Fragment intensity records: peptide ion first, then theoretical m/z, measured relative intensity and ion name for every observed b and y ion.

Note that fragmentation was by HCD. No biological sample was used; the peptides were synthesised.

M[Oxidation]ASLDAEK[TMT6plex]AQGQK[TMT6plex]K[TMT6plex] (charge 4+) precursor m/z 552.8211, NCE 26
219.080	260	b2+
306.112	70	b3+
376.276	50	y1+
459.810	210	y4++
492.327	130	y7+++
523.840	150	y5++
534.223	30	b5+
535.341	90	y8+++
546.284	80	b8++
559.021	240	y9+++
559.358	390	y6++
581.802	30	b9++
597.363	460	y10+++
611.670	20	b13+++
635.057	380	y11+++
645.832	20	b10++
664.068	999	y12+++
687.747	180	y13+++

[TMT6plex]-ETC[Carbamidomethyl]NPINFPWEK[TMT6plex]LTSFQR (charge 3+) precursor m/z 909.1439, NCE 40
175.119	190	y1+
303.178	20	y2+
359.213	200	b1+
450.246	50	y3+
460.260	150	b2+
537.278	70	y4+
554.837	60	y7++
620.291	290	b3+
638.326	90	y5+
712.398	30	y9++
734.334	999	b4+
751.410	70	y6+
760.925	130	y10++
831.387	100	b5+
834.459	40	y11++
891.480	40	y12++
944.471	110	b6+
948.022	10	y13++
988.011	20	b12++
996.549	40	y14++
1044.553	10	b13++
1053.570	20	y15++
1058.514	170	b7+
1108.668	80	y7+
1205.582	60	b8+
1237.710	50	y8+
1423.790	50	y9+
1520.842	170	y10+
1667.911	20	y11+
1781.954	20	y12+

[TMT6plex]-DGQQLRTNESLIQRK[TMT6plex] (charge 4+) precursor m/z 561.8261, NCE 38
330.721	87	y3++
345.197	348	b1+
376.276	695	y1+
387.263	87	y4++
402.219	174	b2+
464.264	174	b6++
487.321	434	y6++
530.277	521	b3+
551.843	174	y7++
571.809	174	b8++
608.864	261	y8++
623.676	130	b14+++
634.036	652	y14+++
636.331	565	b9++
658.336	434	b4+
659.388	608	y9++
679.847	999	b10++
736.389	565	b11++
771.420	130	b5+
792.931	174	b12++
856.960	87	b13++

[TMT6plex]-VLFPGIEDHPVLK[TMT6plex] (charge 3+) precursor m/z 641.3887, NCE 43
329.239	719	b1+
343.244	70	y4++
376.276	739	y1+
411.774	30	y5++
442.323	999	b2+
489.360	949	y2+
588.428	340	y3+
589.391	909	b3+
619.343	50	b9++
685.481	919	y4+
743.465	420	b5+
822.540	30	y5+
856.549	80	b6+
937.567	10	y6+
985.592	50	b7+
1100.619	210	b8+
1333.768	10	y10+

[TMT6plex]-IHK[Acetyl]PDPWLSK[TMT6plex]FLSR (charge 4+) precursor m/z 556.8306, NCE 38
175.119	30	y1+
240.660	10	b2++
262.151	10	y2+
325.713	220	b3++
343.254	130	b1+
374.239	10	b4++
431.753	210	b5++
440.284	20	y5++
454.941	80	y9+++
480.313	250	b2+
483.800	100	y6++
522.303	20	y4+
540.342	220	y7++
633.382	170	y8++
650.419	160	b3+
681.908	999	y9++
739.422	60	y10++
787.948	150	y11++
862.498	40	b5+
966.593	20	y6+
1079.677	20	y7+

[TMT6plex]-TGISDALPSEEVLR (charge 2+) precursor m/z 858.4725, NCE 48
175.119	829	y1+
288.203	140	y2+
331.218	330	b1+
387.271	210	y3+
388.239	490	b2+
501.323	200	b3+
516.314	160	y4+
588.355	80	b4+
645.357	30	y5+
703.382	999	b5+
732.389	20	y6+
774.419	430	b6+
829.441	110	y7+
887.504	150	b7+
942.525	30	y8+
1013.563	160	y9+
1128.589	10	y10+
1215.622	20	y11+